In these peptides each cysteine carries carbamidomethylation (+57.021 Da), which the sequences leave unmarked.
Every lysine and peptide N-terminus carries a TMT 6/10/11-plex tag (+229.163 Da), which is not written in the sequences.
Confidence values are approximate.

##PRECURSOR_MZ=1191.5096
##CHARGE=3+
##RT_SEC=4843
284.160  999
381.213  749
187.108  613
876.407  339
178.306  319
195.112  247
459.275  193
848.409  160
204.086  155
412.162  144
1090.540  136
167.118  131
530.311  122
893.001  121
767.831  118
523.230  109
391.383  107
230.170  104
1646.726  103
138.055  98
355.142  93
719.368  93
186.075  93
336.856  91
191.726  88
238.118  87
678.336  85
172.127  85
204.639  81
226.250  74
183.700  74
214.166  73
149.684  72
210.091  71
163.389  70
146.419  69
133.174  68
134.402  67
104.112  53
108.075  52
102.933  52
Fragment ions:
167.118: int(PP-CO)
187.108: y2
195.112: int(PP)
230.170: whole tag
284.160: y3
355.142: int(PPC)
381.213: y4
412.162: int(CGPP)
459.275: b2
523.230: int(PPCPA)
530.311: b3
848.409: a6
876.407: b6
1090.540: b8
Candidates, best first:
1. TQAGCEITCPDNSHYELCGPPCPASCPPPA: 0.60
Observed mass: 3571.507 Da

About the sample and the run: The sample analysed here came from Mus musculus. Recorded for this sample: material: jejunal tissue. Proteins were cut into peptides with trypsin. Instrument: Orbitrap Fusion Lumos, HCD.